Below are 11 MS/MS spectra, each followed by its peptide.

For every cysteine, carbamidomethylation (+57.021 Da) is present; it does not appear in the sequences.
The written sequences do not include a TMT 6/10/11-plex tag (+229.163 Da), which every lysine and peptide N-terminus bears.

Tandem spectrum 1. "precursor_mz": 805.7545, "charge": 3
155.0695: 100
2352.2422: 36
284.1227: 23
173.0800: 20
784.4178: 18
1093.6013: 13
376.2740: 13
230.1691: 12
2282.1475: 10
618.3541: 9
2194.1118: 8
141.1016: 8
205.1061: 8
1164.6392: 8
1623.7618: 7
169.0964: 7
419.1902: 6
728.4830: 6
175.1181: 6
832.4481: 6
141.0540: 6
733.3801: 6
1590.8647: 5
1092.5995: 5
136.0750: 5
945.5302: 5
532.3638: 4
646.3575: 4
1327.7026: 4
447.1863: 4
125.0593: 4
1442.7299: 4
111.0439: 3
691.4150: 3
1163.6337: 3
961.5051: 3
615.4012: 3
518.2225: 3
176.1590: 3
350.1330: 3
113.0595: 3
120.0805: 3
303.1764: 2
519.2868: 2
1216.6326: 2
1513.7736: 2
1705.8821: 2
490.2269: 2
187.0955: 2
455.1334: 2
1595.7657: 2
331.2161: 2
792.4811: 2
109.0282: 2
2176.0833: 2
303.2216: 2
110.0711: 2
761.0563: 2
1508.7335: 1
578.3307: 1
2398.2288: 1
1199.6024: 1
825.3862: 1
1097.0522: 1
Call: TSIDDALRDYEDLM[Oxidation]GVK (0.90)
Mods: oxidation on M14 | Formula: C98[13C]8H173N23[15N]2O36S | From protein: Lamin (NEMVEDRAFT_v1g170348, A7SGD1) | Organism: Nematostella vectensis
What each peak is:
- Imm-Y, 136.08
- whole tag, 230.17
- a1, 303.22
- b1, 331.22
- y1, 376.27
- y3, 532.36
- y4-CH4SO, 615.40
- b4, 646.36
- y5-CH4SO, 728.48
- p-CH4SO 3+, 784.42
- y5, 792.48
- y8, 1199.60
- b9, 1216.63
- b11, 1508.73
- y12-CH4SO, 1590.86
- a12, 1595.77
- b12, 1623.76
- y13-CH4SO, 1705.88

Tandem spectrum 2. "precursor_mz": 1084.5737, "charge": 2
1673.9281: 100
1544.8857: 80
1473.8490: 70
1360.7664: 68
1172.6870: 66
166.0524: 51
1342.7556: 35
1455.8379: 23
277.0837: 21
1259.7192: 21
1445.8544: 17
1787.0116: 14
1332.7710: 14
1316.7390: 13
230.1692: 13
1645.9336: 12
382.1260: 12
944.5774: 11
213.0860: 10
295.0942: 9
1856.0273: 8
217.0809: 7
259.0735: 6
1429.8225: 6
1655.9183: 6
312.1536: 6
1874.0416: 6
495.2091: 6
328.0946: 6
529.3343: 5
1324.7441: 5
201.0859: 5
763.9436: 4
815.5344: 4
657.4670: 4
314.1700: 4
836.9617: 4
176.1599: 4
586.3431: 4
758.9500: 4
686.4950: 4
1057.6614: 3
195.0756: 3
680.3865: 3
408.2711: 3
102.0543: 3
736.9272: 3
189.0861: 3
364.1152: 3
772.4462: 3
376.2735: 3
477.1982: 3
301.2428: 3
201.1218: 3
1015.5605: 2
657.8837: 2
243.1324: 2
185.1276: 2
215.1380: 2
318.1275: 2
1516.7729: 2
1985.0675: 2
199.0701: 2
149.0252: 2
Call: VKEELDSTLAELSEM[Oxidation] (0.99)
Mods: oxidation on M15 | Formula: C87[13C]8H160N18[15N]2O34S | From protein: Tropomyosin (NEMVEDRAFT_v1g237239, Q6S5G5) | Organism: Nematostella vectensis
What each peak is:
- Imm-E, 102.05
- y1, 166.05
- internal LA, 185.13
- internal ST, 189.09
- internal SE-H2O, 199.07
- internal AE, 201.09
- internal LS, 201.12
- internal TL, 215.14
- internal SE, 217.08
- whole tag, 230.17
- internal EL, 243.13
- y2-H2O, 277.08
- y2, 295.09
- a1, 301.24
- internal LAE, 314.17
- y3-CH4SO, 318.13
- y3-H2O, 364.12
- y3, 382.13
- y4-H2O, 477.20
- y4, 495.21
- b2, 686.50
- b10-H2O 2+, 763.94
- b3, 815.53
- b4, 944.58
- b5, 1057.66
- b6, 1172.69
- b7, 1259.72
- a8, 1332.77
- b8-H2O, 1342.76
- b8, 1360.77
- a9, 1445.85
- b9-H2O, 1455.84
- b9, 1473.85
- b10, 1544.89
- a11, 1645.93
- b11-H2O, 1655.92
- b11, 1673.93
- b12, 1787.01
- b13-H2O, 1856.03
- b13, 1874.04
- b14-H2O, 1985.07

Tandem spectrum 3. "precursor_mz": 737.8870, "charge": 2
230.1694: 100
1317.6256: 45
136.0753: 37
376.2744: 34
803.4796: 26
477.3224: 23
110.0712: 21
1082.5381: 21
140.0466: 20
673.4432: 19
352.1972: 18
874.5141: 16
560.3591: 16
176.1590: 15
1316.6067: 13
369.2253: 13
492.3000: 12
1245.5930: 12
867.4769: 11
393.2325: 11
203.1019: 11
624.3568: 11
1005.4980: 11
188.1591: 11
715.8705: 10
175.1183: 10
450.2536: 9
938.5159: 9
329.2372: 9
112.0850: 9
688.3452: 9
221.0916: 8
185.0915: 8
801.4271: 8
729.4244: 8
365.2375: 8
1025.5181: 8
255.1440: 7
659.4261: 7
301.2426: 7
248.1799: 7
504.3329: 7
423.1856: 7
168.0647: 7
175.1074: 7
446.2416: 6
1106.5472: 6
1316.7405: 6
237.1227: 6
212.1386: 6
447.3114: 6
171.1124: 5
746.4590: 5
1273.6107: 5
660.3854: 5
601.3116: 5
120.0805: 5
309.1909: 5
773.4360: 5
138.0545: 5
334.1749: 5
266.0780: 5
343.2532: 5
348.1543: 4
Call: YGPLCGQTPPR (0.99)
Mods: only the fixed ones | Formula: C62[13C]4H104N17[15N]O18S
What each peak is:
- Imm-R-NH3, 112.09
- Imm-Y, 136.08
- y1, 175.12
- whole tag, 230.17
- y2-NH3, 255.14
- y3-NH3, 352.20
- a1, 365.24
- y3, 369.23
- b1, 393.23
- b2, 450.25
- b4, 660.39
- b7, 1005.50
- y9, 1025.52
- y10, 1082.54
- b8, 1106.55

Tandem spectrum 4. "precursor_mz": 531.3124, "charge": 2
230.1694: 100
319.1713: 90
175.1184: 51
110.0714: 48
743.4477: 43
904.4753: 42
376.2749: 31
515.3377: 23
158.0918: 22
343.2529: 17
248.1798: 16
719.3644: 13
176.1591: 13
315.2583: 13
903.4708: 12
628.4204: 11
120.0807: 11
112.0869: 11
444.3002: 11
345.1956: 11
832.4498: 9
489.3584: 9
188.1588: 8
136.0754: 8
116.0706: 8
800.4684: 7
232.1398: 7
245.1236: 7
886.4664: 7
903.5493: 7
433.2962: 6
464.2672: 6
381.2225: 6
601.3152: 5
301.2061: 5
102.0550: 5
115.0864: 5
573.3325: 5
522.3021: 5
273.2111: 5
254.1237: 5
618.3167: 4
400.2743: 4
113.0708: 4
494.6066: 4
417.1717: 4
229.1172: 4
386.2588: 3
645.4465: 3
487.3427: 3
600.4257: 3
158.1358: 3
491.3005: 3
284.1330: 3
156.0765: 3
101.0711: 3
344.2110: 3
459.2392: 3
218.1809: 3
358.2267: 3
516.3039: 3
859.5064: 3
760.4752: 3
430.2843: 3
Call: LTAIDGSR (0.99)
Mods: only the fixed ones | Formula: C42[13C]4H81N12[15N]O15 | From protein: Lethal giant larvae homologue 2 domain-containing protein (NEMVEDRAFT_v1g85009, A7RKR7) | Organism: Nematostella vectensis
What each peak is:
- Imm-R-NH3, 112.09
- y1-NH3, 158.09
- y1, 175.12
- internal ID, 229.12
- whole tag, 230.17
- y2-NH3, 245.12
- a1, 315.26
- y3, 319.17
- b1, 343.25
- y4-NH3, 417.17
- b2, 444.30
- a3, 487.34
- b3, 515.34
- p-H2O 2+, 522.30
- a4, 600.43
- y6, 618.32
- b4, 628.42
- y7, 719.36
- b5, 743.45
- b6, 800.47

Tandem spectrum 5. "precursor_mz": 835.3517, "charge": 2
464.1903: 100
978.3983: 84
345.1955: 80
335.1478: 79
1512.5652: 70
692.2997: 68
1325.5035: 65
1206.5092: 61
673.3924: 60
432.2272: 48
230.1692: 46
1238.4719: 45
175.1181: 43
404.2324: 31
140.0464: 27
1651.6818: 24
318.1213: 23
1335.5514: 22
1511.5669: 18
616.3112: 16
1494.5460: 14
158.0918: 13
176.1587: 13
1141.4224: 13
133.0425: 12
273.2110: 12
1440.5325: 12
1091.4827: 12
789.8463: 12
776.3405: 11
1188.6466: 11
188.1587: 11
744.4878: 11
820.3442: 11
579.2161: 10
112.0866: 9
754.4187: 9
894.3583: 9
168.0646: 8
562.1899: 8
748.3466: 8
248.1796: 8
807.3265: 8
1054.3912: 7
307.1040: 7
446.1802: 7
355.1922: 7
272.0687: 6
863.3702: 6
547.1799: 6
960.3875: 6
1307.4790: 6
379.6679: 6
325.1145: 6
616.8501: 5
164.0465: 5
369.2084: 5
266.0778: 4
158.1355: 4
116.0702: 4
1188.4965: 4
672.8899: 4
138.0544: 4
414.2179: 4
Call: DSPSCSDIDECR (0.99)
Mods: only the fixed ones | Formula: C61[13C]4H105N18[15N]O28S2
What each peak is:
- Imm-R-NH3, 112.09
- Imm-C(cam), 133.04
- y1-NH3, 158.09
- y1, 175.12
- whole tag, 230.17
- y2-NH3, 318.12
- y2, 335.15
- b1, 345.20
- a2, 404.23
- b2-H2O, 414.22
- b2, 432.23
- y3-H2O, 446.18
- y3, 464.19
- internal PSCSD, 547.18
- y4-NH3, 562.19
- y4, 579.22
- b4, 616.31
- y5, 692.30
- a5, 748.35
- b5, 776.34
- y6, 807.33
- b6, 863.37
- y7, 894.36
- b7-H2O, 960.39
- b7, 978.40
- y8, 1054.39
- b8, 1091.48
- y9, 1141.42
- b9-H2O, 1188.50
- b9, 1206.51
- y10, 1238.47
- y11, 1325.50
- b10, 1335.55

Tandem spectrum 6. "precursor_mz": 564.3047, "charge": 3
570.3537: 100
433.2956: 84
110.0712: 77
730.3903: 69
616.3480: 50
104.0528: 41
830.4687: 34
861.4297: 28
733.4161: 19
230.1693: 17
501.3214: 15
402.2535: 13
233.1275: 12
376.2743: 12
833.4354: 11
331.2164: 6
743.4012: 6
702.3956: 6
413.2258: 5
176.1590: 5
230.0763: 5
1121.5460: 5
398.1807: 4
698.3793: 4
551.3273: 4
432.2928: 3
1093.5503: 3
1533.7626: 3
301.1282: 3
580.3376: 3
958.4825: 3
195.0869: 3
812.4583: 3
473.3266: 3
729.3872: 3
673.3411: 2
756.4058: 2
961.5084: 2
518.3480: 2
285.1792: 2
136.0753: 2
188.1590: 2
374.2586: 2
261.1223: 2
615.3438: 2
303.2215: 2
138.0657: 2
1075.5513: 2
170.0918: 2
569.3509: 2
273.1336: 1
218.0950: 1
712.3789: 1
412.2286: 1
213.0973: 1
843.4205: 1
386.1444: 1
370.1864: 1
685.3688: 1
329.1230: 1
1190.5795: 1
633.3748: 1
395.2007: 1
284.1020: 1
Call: TAVDNMPYHGK (0.99)
Mods: only the fixed ones | Formula: C69[13C]8H121N17[15N]2O21S | From protein: VWFA domain-containing protein (NEMVEDRAFT_v1g133516, A7SV23) | Organism: Nematostella vectensis
What each peak is:
- Imm-M, 104.05
- Imm-H, 110.07
- Imm-Y, 136.08
- internal HG, 195.09
- internal DN, 230.08
- whole tag, 230.17
- internal PY-CO, 233.13
- internal PY, 261.12
- internal YH-CO, 273.13
- internal YH, 301.13
- a1, 303.22
- b1, 331.22
- a2, 374.26
- y1, 376.27
- internal PYH, 398.18
- b2, 402.25
- y2, 433.30
- a3, 473.33
- b3, 501.32
- y3, 570.35
- b4, 616.35
- a5, 702.40
- b5-H2O, 712.38
- b5, 730.39
- y4, 733.42
- y5, 830.47
- a6, 833.44
- b6-H2O, 843.42
- b6, 861.43
- b7, 958.48
- y6, 961.51
- y7, 1075.55
- a8, 1093.55
- b8, 1121.55
- y8, 1190.58

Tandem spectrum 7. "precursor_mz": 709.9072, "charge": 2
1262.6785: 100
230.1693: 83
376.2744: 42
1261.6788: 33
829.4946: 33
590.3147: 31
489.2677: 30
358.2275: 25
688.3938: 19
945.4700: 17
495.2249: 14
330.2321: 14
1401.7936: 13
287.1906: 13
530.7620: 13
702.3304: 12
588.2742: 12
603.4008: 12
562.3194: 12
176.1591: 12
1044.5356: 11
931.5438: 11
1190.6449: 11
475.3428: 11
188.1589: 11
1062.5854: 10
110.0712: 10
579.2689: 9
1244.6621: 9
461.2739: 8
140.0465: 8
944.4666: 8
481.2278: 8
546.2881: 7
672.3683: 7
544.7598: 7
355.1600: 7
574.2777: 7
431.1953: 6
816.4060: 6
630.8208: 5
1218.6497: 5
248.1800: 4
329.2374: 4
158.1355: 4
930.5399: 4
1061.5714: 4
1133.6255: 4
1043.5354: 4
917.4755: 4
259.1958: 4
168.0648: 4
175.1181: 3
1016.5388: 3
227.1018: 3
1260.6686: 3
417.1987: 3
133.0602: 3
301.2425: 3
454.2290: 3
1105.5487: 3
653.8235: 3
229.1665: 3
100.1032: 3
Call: GAMTPEQVK (0.99)
Mods: only the fixed ones | Formula: C56[13C]8H109N13[15N]2O18S | From protein: Alanine--tRNA ligase (NEMVEDRAFT_v1g189992, A7SHU9) | Organism: Nematostella vectensis
What each peak is:
- whole tag, 230.17
- a1, 259.20
- b1, 287.19
- a2, 330.23
- internal PEQ, 355.16
- b2, 358.23
- y1, 376.27
- internal PEQV, 454.23
- a3, 461.27
- y2, 475.34
- b3, 489.27
- a4, 562.32
- b4, 590.31
- y3, 603.40
- b6, 816.41
- y5, 829.49
- y6, 930.54
- b7, 944.47
- b8, 1043.54

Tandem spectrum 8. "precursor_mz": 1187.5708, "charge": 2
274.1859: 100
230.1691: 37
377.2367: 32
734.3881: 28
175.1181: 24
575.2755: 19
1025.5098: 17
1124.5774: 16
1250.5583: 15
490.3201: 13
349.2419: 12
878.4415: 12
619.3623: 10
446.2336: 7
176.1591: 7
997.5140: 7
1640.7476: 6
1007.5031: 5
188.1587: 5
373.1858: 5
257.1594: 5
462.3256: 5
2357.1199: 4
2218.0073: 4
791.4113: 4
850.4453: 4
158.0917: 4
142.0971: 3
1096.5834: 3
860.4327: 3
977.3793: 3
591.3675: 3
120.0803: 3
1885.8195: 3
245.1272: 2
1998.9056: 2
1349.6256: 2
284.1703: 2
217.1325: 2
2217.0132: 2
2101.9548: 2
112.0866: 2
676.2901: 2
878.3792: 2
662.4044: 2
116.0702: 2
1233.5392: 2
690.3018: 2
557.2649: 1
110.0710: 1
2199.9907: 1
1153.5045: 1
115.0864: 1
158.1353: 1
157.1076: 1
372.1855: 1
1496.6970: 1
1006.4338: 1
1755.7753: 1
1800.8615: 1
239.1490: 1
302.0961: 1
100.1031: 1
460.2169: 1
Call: FIEDGSFVPFQSTDEGDVR (0.99)
Mods: only the fixed ones | Formula: C103[13C]4H157N24[15N]O36 | From protein: Ig-like domain-containing protein (NEMVEDRAFT_v1g80763, A7RGM1) | Organism: Nematostella vectensis
What each peak is:
- Imm-R-NH3, 112.09
- Imm-F, 120.08
- y1-H2O, 157.11
- y1-NH3, 158.09
- y1, 175.12
- internal PF-CO, 217.13
- whole tag, 230.17
- internal PF, 245.13
- y2-NH3, 257.16
- y2, 274.19
- internal EDG, 302.10
- a1, 349.24
- y3-NH3, 372.19
- internal PFQ, 373.19
- b1, 377.24
- y4, 446.23
- internal PFQS, 460.22
- a2, 462.33
- b2, 490.32
- y5-H2O, 557.26
- y5, 575.28
- a3, 591.37
- b3, 619.36
- internal PFQSTD, 676.29
- y6, 690.30
- b4, 734.39
- b5, 791.41
- a6, 850.45
- b6-H2O, 860.43
- y8, 878.38
- b6, 878.44
- a7, 997.51
- y9, 1006.43
- b7-H2O, 1007.50
- b7, 1025.51
- a8, 1096.58
- b8, 1124.58
- y10, 1153.50
- y11-NH3, 1233.54
- y11, 1250.56
- y12, 1349.63
- y13, 1496.70
- y15, 1640.75
- y16, 1755.78

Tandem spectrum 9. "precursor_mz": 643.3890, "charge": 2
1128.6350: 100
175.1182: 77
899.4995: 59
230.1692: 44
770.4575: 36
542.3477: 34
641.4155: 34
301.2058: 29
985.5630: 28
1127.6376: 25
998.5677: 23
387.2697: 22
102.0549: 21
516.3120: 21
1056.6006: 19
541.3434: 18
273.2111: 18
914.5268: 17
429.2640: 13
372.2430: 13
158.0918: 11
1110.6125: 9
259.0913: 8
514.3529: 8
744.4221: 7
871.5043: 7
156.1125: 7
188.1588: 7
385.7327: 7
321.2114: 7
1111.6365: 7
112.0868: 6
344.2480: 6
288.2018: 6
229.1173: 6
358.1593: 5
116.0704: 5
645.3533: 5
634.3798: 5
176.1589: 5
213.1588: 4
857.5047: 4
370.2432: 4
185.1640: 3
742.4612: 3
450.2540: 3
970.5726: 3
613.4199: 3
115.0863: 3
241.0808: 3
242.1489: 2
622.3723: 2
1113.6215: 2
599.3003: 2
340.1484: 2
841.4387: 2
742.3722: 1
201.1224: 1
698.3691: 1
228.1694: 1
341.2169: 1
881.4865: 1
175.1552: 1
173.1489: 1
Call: AAGLVEEVLR (0.99)
Mods: only the fixed ones | Formula: C54[13C]4H101N14[15N]O17 | From protein: Dolichyl-diphosphooligosaccharide--protein glycosyltransferase subunit 1 (NEMVEDRAFT_v1g241029, A7RVR9) | Organism: Nematostella vectensis
What each peak is:
- Imm-E, 102.05
- Imm-R-NH3, 112.09
- y1-NH3, 158.09
- y1, 175.12
- internal LV-CO, 185.16
- internal VE-CO, 201.12
- internal LV, 213.16
- internal VE, 229.12
- whole tag, 230.17
- internal EE-H2O, 241.08
- internal AGL, 242.15
- internal EE, 259.09
- a1, 273.21
- y2, 288.20
- b1, 301.21
- internal VEE-H2O, 340.15
- internal AGLV, 341.22
- a2, 344.25
- internal VEE, 358.16
- y3-NH3, 370.24
- b2, 372.24
- y3, 387.27
- b3, 429.26
- a4, 514.35
- y4, 516.31
- b4, 542.35
- a5, 613.42
- p-H2O 2+, 634.38
- b5, 641.42
- y5, 645.35
- a6, 742.46
- y6, 744.42
- b6, 770.46
- y7, 857.50
- a7, 871.50
- b7-H2O, 881.49
- b7, 899.50
- y8, 914.53
- a8, 970.57
- y9, 985.56
- b8, 998.57

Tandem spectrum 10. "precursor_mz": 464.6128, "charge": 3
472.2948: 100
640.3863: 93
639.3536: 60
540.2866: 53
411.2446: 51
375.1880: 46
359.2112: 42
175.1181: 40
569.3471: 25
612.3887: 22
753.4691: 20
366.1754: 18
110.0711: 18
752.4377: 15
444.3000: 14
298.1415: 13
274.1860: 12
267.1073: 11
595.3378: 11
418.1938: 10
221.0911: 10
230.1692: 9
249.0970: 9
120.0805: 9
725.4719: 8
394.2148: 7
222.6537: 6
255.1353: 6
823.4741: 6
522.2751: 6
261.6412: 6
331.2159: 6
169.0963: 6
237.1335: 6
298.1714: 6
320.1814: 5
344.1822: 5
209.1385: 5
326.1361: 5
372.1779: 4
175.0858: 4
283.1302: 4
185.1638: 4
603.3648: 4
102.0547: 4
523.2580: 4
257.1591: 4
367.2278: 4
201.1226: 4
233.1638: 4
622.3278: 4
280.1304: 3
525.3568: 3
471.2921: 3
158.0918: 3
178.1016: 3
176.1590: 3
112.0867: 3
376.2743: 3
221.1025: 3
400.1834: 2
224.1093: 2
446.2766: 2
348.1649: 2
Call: EIPAIVEHVR (0.99)
Mods: only the fixed ones | Formula: C60[13C]4H107N16[15N]O17 | From protein: Staphylococcal nuclease domain-containing protein 1 (NEMVEDRAFT_v1g183195, A7RXU0) | Organism: Nematostella vectensis
What each peak is:
- Imm-E, 102.05
- Imm-H, 110.07
- Imm-R-NH3, 112.09
- y1-NH3, 158.09
- internal PA, 169.10
- y1, 175.12
- internal HV-CO, 209.14
- whole tag, 230.17
- internal HV, 237.13
- internal EH-H2O, 249.10
- y2-NH3, 257.16
- y4-H2O 2+, 261.64
- internal EH, 267.11
- y2, 274.19
- y5 2+, 320.18
- a1, 331.22
- internal VEH-H2O, 348.16
- b1, 359.21
- internal VEH, 366.18
- y3-NH3, 394.21
- y3, 411.24
- a2, 444.30
- b2, 472.29
- y4-H2O, 522.28
- y4-NH3, 523.26
- y4, 540.29
- b3, 569.35
- a4, 612.39
- y5-NH3, 622.33
- y5, 639.35
- b4, 640.39
- a5, 725.47
- y6, 752.44
- b5, 753.47
- y7, 823.47

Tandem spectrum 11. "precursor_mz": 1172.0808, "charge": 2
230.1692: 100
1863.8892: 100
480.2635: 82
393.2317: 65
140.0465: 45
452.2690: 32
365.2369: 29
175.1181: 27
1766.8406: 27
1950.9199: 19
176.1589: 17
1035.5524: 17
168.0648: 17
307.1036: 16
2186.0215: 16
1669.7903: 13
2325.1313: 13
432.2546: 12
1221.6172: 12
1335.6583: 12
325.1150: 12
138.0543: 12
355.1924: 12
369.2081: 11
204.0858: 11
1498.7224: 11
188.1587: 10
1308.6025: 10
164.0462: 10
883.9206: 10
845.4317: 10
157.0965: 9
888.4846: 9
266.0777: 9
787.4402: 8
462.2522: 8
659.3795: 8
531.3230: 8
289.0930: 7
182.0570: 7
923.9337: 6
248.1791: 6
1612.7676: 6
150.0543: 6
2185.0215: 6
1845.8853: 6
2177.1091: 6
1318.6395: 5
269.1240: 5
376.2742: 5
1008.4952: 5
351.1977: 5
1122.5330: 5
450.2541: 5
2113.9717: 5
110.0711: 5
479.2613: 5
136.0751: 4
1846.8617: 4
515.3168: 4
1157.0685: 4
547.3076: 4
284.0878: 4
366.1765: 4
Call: YSPPGNYNGEFTQQVGSIR (0.99)
Mods: only the fixed ones | Formula: C101[13C]4H156N27[15N]O33 | From protein: SCP domain-containing protein (NEMVEDRAFT_v1g102563, A7S310) | Organism: Nematostella vectensis
What each peak is:
- Imm-Y, 136.08
- internal VG, 157.10
- y1, 175.12
- whole tag, 230.17
- internal PGN, 269.12
- a1, 365.24
- internal PPGN, 366.18
- b1, 393.23
- y4, 432.25
- a2, 452.27
- b2-H2O, 462.25
- b2, 480.26
- y5, 531.32
- y6, 659.38
- y7, 787.44
- b6, 845.43
- y16 2+, 883.92
- y8, 888.48
- y17-NH3 2+, 923.93
- b7, 1008.50
- y9, 1035.55
- b8, 1122.53
- y11, 1221.62
- b10, 1308.60
- y12-NH3, 1318.64
- y12, 1335.66
- y13, 1498.72
- y14, 1612.77
- y15, 1669.79
- y16, 1766.84
- y17-H2O, 1845.89
- y17-NH3, 1846.86
- y17, 1863.89
- y18, 1950.92

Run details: Species: Nematostella vectensis. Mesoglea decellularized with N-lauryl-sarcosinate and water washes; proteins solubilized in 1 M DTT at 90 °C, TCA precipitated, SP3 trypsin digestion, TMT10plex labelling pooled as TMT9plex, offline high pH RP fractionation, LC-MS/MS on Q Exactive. Protein digestion was performed with trypsin. The data come from Q Exactive.